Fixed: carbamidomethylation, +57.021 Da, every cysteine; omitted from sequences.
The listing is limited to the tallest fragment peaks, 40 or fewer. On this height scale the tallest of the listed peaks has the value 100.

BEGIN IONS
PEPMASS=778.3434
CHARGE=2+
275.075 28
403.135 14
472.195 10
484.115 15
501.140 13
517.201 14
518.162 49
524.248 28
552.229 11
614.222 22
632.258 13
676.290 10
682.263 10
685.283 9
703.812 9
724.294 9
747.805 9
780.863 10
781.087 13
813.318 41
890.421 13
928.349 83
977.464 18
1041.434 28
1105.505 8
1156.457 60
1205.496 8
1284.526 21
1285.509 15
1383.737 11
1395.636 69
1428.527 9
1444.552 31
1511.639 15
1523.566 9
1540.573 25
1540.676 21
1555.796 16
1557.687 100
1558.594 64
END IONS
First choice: SFTDQSTLQEDER
Reliability: 90%
Modified residues: none | Calculated monoisotopic mass: 1554.6798 Da | Precursor mass error: -4.8 ppm | Matched intensity: 5% | Protein: Receptor-type tyrosine-protein phosphatase U (PTPRU, Q92729) | Protein positions: 809-821 | Species: Homo sapiens | Neutral mass: 1554.672 Da
Labelled peaks:
y5 676.290
y7 890.421
y8 977.464
y9 1105.505

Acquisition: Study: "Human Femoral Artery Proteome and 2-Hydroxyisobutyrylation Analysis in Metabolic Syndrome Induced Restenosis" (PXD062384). The biological source of the sample is Homo sapiens. Peptides were generated by digestion with trypsin. Data acquired on timsTOF Pro. Fragment m/z values are singly charged equivalents where a charge could be assigned, and as recorded otherwise.